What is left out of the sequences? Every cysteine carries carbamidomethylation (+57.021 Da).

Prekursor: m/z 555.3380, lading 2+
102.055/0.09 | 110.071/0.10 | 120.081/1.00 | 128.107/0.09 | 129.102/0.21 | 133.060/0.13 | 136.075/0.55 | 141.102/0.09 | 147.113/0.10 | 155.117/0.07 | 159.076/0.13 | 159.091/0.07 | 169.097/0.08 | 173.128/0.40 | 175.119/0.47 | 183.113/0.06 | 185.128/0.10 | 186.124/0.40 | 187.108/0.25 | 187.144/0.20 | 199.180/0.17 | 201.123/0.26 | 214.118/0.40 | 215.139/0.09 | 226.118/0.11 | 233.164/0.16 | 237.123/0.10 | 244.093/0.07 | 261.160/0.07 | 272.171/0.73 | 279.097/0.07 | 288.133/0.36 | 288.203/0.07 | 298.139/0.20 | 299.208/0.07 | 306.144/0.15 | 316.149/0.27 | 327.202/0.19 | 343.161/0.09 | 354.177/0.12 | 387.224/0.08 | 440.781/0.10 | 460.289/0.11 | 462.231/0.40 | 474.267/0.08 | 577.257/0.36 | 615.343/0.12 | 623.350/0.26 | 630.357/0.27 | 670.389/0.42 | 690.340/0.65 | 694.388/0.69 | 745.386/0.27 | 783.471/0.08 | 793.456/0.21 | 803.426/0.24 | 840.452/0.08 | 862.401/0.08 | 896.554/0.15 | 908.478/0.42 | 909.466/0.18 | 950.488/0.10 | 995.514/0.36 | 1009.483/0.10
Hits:
- NVLLPANAVAK: near certain
Chemical formula: C50H88N14O14
Calculated mass: 1108.6604 Da
Precursor mass error: +0.9 ppm
Intensity explained: 18%
Protein match: Lipoprotein LprN (lprN, I6Y3P1)
Protein positions: 94-104
Taxon: Mycobacterium tuberculosis
Measured neutral mass: 1108.661 Da
Fragment matches: 129.102 y1-H2O, 147.113 y1, 186.124 a2, 201.123 y2-NH3, 214.118 b2, 299.208 a3, 327.202 b3, 670.389 y7, 783.471 y8, 793.456 b8, 896.554 y9

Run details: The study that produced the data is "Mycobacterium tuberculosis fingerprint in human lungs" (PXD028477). The study's record names Homo sapiens and Mycobacterium tuberculosis H37Rv. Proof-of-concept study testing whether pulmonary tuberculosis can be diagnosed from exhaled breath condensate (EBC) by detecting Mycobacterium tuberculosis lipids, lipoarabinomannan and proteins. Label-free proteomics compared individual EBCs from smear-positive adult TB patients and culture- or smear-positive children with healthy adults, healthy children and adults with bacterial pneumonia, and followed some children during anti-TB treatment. Recorded for this sample: material: exhaled breath condensate; extract: total protein, trypsin digest. The protein sample was treated with trypsin for digestion. Acquisition was done on Q Exactive HF-X.